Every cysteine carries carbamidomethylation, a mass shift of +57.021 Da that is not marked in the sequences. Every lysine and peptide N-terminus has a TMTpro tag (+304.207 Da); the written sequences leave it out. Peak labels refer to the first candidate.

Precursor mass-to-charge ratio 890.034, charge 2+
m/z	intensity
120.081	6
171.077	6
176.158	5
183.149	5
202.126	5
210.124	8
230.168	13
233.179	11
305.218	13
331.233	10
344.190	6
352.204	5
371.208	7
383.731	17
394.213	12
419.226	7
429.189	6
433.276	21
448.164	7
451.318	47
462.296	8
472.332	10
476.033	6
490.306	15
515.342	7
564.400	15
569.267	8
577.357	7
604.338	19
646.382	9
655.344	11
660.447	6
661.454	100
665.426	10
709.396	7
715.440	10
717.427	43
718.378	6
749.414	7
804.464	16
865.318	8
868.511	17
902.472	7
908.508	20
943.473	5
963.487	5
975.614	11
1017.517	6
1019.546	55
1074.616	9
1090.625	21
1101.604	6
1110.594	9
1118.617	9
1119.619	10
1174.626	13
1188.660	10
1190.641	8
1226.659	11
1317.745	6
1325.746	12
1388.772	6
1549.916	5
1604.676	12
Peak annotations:
y1 451.318
y2 564.400
y3 661.454
y6 975.614
b1 433.276
b3 604.338
b4 717.427
b5 804.464
b7 1019.546
b8 1118.617
b8-NH3 1101.604
a2 462.296
a8 1090.625
b8 13C 1119.619
Candidates:
- QGNLSSQVPLK 99%
Modified residues: only the fixed ones; Formula: C66[13C]14H137N17[15N]4O23; Calculated monoisotopic mass: 1778.0547 Da; Bond coverage: 8 of 10; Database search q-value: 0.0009; Protein: DNA-dependent protein kinase catalytic subunit (PRKDC, P78527); Taxon: Homo sapiens; Order taken from the database: G2-N3, S6-Q7

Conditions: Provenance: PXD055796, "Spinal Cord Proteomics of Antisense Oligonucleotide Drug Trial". The sample derives from Homo sapiens. Protein digestion was performed with trypsin. Recorded with HCD fragmentation (instrument: Orbitrap Astral).